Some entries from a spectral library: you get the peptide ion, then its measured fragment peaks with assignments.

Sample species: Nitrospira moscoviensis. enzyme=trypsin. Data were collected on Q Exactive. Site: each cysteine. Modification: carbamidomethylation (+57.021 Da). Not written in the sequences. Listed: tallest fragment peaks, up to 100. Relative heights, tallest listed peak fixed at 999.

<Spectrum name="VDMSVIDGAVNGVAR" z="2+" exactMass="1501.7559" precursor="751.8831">
<peaks>
<Peak mz="104.0531" h="261" annotation="Imm-M"/>
<Peak mz="119.0582" h="80"/>
<Peak mz="126.4980" h="74"/>
<Peak mz="129.1019" h="162"/>
<Peak mz="130.4427" h="69"/>
<Peak mz="136.0751" h="145"/>
<Peak mz="141.6606" h="79"/>
<Peak mz="147.1115" h="122"/>
<Peak mz="159.0911" h="96"/>
<Peak mz="175.1192" h="221" annotation="y(1)+"/>
<Peak mz="186.1415" h="64"/>
<Peak mz="187.1071" h="110" annotation="a(2)+"/>
<Peak mz="198.0160" h="79"/>
<Peak mz="215.1023" h="273" annotation="b(2)+"/>
<Peak mz="219.0792" h="111" annotation="int MS"/>
<Peak mz="227.1752" h="95"/>
<Peak mz="229.1297" h="79" annotation="y(2)-NH3+"/>
<Peak mz="246.1556" h="101" annotation="y(2)+"/>
<Peak mz="283.2662" h="72"/>
<Peak mz="300.1359" h="182"/>
<Peak mz="301.0305" h="74"/>
<Peak mz="316.0938" h="155"/>
<Peak mz="353.9728" h="83"/>
<Peak mz="366.2459" h="84"/>
<Peak mz="383.1912" h="164"/>
<Peak mz="402.2420" h="77" annotation="y(4)+"/>
<Peak mz="415.1634" h="394" annotation="b(4)-H2O+"/>
<Peak mz="433.1713" h="102" annotation="b(4)+"/>
<Peak mz="456.1398" h="77"/>
<Peak mz="470.3872" h="122"/>
<Peak mz="486.2357" h="89"/>
<Peak mz="567.3071" h="81"/>
<Peak mz="615.3557" h="201" annotation="y(6)+"/>
<Peak mz="743.4135" h="773" annotation="y(8)+"/>
<Peak mz="749.3874" h="82"/>
<Peak mz="836.1854" h="99"/>
<Peak mz="858.4354" h="731" annotation="y(9)+"/>
<Peak mz="971.5264" h="999" annotation="y(10)+"/>
<Peak mz="1056.7776" h="86"/>
<Peak mz="1070.5823" h="154" annotation="y(11)+"/>
<Peak mz="1157.5958" h="99"/>
<Peak mz="1158.6256" h="125"/>
<Peak mz="1213.4562" h="102"/>
</peaks>
</Spectrum>
Match confidence: almost certain, 99%